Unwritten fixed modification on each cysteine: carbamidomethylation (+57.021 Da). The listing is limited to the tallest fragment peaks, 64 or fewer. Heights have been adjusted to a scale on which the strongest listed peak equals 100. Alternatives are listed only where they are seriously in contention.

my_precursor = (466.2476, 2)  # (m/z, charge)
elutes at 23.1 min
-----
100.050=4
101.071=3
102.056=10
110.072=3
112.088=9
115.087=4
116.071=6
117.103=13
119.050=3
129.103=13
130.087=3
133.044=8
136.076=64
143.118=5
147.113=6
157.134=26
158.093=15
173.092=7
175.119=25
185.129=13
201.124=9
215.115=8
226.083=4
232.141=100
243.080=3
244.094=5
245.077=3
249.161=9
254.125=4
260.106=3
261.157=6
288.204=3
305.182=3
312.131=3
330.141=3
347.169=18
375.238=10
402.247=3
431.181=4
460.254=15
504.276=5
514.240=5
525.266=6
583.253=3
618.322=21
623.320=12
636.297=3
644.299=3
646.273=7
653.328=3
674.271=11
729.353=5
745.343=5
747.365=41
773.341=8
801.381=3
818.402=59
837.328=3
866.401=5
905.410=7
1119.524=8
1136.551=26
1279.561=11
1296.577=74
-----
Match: IAENESLR
Estimated confidence: secure, 99%
Monoisotopic mass: 930.4771 Da
Error: +3.8 ppm
Bond coverage: 7 of 7
From protein: 2-aminoethylphosphonate--pyruvate transaminase (FUT82_08635, A0A0B7GPP9)
Residues: 238-245
Neutral mass: 930.481 Da
Matched peaks: 102.056 = Imm-E; 112.088 = Imm-R-NH3; 157.134 = a2; 158.093 = y1-NH3; 175.119 = y1; 185.129 = b2; 288.204 = y2; 375.238 = y3; 504.276 = y4; 618.322 = y5; 729.353 = y6-H2O; 747.365 = y6; 801.381 = y7-NH3; 818.402 = y7

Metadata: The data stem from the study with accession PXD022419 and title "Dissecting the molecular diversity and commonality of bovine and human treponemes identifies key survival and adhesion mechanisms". Sample conditions: material: cell pellet. Peptides were produced with trypsin as the protease. The instrument was Q Exactive.